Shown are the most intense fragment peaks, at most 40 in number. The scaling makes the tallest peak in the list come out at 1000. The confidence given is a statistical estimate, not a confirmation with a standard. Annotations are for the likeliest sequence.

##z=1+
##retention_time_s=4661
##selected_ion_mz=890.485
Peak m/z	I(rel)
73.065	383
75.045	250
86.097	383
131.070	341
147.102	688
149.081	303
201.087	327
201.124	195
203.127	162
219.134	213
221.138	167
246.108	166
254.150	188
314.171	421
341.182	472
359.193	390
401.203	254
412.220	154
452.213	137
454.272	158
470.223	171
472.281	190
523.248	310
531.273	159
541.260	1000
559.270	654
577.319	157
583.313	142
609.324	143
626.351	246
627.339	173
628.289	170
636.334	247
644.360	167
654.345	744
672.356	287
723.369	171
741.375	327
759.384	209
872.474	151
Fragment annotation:
y2 +SL	219.134
y6	577.319
b2 +AE	201.087
b3 +L	314.171
b4 +S	401.203
b6 +GT	559.270
b7 +L	672.356
b8 +S	759.384
y2-H2O	201.124
y5-H2O	472.281
b6-H2O	541.260
b7-H2O	654.345
b8-H2O	741.375
a6	531.273
a7	644.360
precursor-H2O	872.474
internal SGT	246.108
internal LSGT	359.193
L/I immonium	86.097
Matches:
  AELSGTLSL [99%]
Calculated mass: 889.4757 Da; Intensity explained: 55%; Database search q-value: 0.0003; From protein: E3 ubiquitin-protein transferase RMND5A (RMND5A, Q9H871); Taxon: Homo sapiens

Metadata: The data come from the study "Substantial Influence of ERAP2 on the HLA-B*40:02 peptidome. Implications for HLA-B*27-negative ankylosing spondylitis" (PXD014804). Derived from Homo sapiens. Conditions of this sample: strain: HMy2.C1R transfected with HLA-B*40:02; material: B lymphoblastoid cells; extract: HLA class I-bound peptides (W6/32 immunoaffinity, acid elution). The peptides were measured without protease digestion. Setup: Q Exactive, HCD.